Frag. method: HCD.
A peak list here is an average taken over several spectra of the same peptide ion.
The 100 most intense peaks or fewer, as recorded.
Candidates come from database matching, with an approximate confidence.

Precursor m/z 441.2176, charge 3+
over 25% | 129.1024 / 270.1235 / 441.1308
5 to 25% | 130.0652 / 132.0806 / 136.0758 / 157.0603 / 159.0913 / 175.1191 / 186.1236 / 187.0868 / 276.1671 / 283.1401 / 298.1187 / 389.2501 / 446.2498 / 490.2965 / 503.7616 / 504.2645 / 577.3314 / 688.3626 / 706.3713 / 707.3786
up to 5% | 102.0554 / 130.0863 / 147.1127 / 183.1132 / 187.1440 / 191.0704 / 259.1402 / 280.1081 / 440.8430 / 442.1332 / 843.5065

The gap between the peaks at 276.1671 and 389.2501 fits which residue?
A residue mass of 113.0841, that of leucine or isoleucine (L/I), matches the observed gap of 113.0830.

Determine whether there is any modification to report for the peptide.
Negative.

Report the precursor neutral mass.
1320.631 Da, which is the difference m/z − 1.00728 multiplied by 3.

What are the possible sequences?
- EWDGKESTITR: secure, 99%

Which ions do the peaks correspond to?
y1 +R (175.1191); y2 +T (276.1671); y3 +I (389.2501); y4 +T (490.2965); y5 +S (577.3314); y6 +E (706.3713); y8 2+ +GK (446.2498); y9 2+ +D (503.7616); y2-NH3 (259.1402); y3-H2O 2+ (186.1236); y6-H2O (688.3626); b2-H2O (298.1187); a1 (102.0554); imm. W (159.0913); y9 2+ isotope (504.2645); y6 isotope (707.3786)

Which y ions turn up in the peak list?
y1, y2, y3, y4, y5, y6, y8 and y9.

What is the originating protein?
Fatty acid-binding protein 5 (FABP5, Q01469), residues 99 to 109; it is shared, with other genes numbering 1.

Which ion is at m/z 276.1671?
Peak at m/z 276.1671, assigned y2: the last 2 residues (TR), charge 1+.